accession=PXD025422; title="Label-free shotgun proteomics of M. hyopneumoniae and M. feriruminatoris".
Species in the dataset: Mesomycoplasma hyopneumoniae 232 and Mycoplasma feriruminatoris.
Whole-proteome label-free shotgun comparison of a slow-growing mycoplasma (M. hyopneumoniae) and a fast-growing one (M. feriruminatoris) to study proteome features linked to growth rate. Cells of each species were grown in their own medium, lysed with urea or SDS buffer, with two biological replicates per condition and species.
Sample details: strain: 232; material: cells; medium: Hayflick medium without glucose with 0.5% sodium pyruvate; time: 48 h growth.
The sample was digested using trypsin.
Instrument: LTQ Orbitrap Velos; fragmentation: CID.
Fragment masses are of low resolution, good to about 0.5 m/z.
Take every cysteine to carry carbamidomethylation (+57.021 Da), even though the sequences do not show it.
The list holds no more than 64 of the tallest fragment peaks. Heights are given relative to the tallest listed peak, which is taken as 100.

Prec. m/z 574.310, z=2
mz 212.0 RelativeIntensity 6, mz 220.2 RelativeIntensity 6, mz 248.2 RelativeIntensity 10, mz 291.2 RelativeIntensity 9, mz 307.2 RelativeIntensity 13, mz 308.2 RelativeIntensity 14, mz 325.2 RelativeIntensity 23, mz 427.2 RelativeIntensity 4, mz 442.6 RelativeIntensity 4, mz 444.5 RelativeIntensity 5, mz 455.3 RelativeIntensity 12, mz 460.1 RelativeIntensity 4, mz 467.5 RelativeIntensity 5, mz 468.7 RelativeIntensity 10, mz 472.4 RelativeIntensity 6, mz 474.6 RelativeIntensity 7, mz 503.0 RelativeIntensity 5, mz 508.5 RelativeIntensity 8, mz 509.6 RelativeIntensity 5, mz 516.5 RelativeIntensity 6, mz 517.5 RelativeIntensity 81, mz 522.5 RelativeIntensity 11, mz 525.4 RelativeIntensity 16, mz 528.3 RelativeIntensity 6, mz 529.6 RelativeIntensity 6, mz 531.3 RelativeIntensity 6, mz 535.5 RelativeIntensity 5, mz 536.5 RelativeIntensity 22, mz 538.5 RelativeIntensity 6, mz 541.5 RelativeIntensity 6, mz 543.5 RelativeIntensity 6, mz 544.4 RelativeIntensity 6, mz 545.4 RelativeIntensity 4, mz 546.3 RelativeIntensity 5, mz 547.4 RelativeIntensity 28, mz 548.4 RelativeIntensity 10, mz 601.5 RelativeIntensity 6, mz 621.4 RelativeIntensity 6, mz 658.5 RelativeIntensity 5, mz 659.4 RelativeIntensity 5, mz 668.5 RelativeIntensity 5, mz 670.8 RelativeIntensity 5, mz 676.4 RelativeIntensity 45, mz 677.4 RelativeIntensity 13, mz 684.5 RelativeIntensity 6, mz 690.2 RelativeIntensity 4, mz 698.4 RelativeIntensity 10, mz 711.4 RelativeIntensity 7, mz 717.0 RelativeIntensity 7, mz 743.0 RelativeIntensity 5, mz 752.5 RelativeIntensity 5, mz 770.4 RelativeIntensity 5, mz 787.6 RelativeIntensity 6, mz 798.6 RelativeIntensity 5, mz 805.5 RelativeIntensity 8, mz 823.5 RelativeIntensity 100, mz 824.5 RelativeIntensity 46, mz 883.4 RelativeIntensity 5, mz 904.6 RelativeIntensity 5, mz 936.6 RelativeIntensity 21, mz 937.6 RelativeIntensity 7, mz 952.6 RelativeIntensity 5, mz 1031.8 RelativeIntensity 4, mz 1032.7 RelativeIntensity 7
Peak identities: 248.2 -> y2, 547.4 -> y4, 676.4 -> y5, 823.5 -> y6, 936.6 -> y7, 468.7 -> y7(2+), 517.5 -> y8(2+), 325.2 -> b3, 472.4 -> b4, 787.6 -> b6, 658.5 -> y5-H2O, 805.5 -> y6-H2O, 508.5 -> y8-H2O(2+), 307.2 -> b3-H2O, 308.2 -> b3-NH3, 455.3 -> b4-NH3, 770.4 -> b6-NH3, 883.4 -> b7-NH3, 548.4 -> y4 M+1, 677.4 -> y5 M+1, 824.5 -> y6 M+1, 937.6 -> y7 M+1
Possible identities:
- NPLFEWITK, probability 0.99
Chemical formula: C56H82N12O14; Calculated monoisotopic mass: 1146.6073 Da; Matched intensity: 64%; Cleavages seen: 7 of 8; From protein: Uncharacterized protein (mhp313, Q600Z0); Species: Mesomycoplasma hyopneumoniae; Peptide ends: one end was not made by the enzyme; Order not shown by the fragments: T8-K9